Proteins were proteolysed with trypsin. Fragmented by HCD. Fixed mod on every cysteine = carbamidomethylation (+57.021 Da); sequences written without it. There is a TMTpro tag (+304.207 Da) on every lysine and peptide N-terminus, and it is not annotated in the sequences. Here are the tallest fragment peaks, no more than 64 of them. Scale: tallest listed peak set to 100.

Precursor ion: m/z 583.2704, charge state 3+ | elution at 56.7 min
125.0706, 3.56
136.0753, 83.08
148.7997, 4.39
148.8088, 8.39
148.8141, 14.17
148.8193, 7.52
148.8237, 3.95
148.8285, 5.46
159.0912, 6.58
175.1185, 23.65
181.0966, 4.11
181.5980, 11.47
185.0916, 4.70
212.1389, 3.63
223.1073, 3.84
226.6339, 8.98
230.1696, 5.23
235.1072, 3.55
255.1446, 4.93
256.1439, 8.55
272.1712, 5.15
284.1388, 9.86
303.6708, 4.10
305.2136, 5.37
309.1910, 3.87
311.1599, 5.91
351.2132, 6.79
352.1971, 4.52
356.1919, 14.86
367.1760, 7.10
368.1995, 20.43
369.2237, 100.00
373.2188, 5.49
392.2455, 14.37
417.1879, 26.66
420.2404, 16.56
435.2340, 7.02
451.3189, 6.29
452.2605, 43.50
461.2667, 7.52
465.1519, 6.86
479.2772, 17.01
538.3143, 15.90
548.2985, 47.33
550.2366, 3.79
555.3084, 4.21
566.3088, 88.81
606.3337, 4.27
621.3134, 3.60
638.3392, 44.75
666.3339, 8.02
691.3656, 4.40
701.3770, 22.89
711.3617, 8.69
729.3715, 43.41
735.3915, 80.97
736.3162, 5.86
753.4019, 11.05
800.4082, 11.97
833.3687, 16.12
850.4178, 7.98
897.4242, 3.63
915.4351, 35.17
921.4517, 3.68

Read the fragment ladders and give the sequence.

The precursor is at m/z 583.2704, its charge is 3+, and its neutral mass is 1746.789 Da.

From the C-terminus, the y series, with water plus one proton (19.018) as its origin:
y1 175.1185: +156.1007 = R
y2 272.1712: +97.0527 = P
y3 369.2237: +97.0525 = P
y4 550.2366: +181.0129 = T(+79.97)
y5 736.3162: +186.0796 = W
y6 833.3687: +97.0525 = P
Mass difference, last y ion to MH+: 914.43 = an open gap

b fragments, read from the N-terminus, starting with one proton (1.007):
b1 392.2455: +391.2382 = S with the terminal +304.21
b2 479.2772: +87.0317 = S
b3 566.3088: +87.0316 = S
b4 729.3715: +163.0627 = Y
b5 800.4082: +71.0367 = A
b6 915.4351: +115.0269 = D

SSSYADPWT[+79.9663]PPR is the matched peptide, and its calculated mass is 1746.794 Da.

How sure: confident
Matched peaks:
175.1185 y1 +R
272.1712 y2 +P
369.2237 y3 +P
550.2366 y4 +T[+79.9663]
736.3162 y5 +W
833.3687 y6 +P
417.1879 y6++
392.2455 b1 +S
479.2772 b2 +S
566.3088 b3 +S
729.3715 b4 +Y
800.4082 b5 +A
915.4351 b6 +D
255.1446 y2-NH3
351.2132 y3-H2O
352.1971 y3-NH3
452.2605 y4-H3PO4
226.6339 y4-H3PO4++
638.3392 y5-H3PO4
735.3915 y6-H3PO4
368.1995 y6-H3PO4++
850.4178 y7-H3PO4
921.4517 y8-H3PO4
461.2667 b2-H2O
548.2985 b3-H2O
711.3617 b4-H2O
897.4242 b6-H2O
538.3143 a3
701.3770 a4
235.1072 YA internal
256.1439 PW-CO internal
284.1388 PW internal
465.1519 PWT[+79.9663] internal
136.0753 imm(Y)
159.0912 imm(W)
305.2136 cleaved tag